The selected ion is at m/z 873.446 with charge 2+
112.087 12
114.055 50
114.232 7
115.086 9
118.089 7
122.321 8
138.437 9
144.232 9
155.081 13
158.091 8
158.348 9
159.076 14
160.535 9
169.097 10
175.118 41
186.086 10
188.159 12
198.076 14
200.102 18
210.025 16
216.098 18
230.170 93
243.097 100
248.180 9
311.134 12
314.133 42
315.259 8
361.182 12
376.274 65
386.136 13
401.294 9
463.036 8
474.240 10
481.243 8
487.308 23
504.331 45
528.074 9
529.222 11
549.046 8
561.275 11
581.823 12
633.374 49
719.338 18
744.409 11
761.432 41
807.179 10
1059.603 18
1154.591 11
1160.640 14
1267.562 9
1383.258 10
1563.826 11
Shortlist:
1. [Acetyl]-AEAQSGTGQLQEQK[TMT6plex] - confident
Mods: acetylation on the N-terminus and a TMT 6/10/11-plex tag on K14
Elemental formula: C69[13C]4H121N20[15N]O28
Cleavages seen: 10 of 13
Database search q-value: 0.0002
From protein: AP-4 complex accessory subunit RUSC1 (RUSC1, Q9BVN2)
Species: Homo sapiens
Measured neutral mass: 1744.877 Da
Peak identities:
376.274: y1+
504.331: y2+
633.374: y3+
761.432: y4+
1059.603: y7+
1160.640: y8+
114.055: b1+
243.097: b2+
314.133: b3+
529.222: b5+
487.308: y2-NH3+
744.409: y4-NH3+
158.091: GQ-CO internal
159.076: GT internal
186.086: GQ internal
200.102: AQ internal
216.098: QS internal
230.170: intact tag

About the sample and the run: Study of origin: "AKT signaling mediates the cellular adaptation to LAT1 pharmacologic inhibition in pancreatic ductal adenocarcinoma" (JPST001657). Source organism: Homo sapiens. Conditions of this sample: strain: MIA PaCa-2; material: cells. Proteolysis was carried out with trypsin. Note that the instrument was Q Exactive.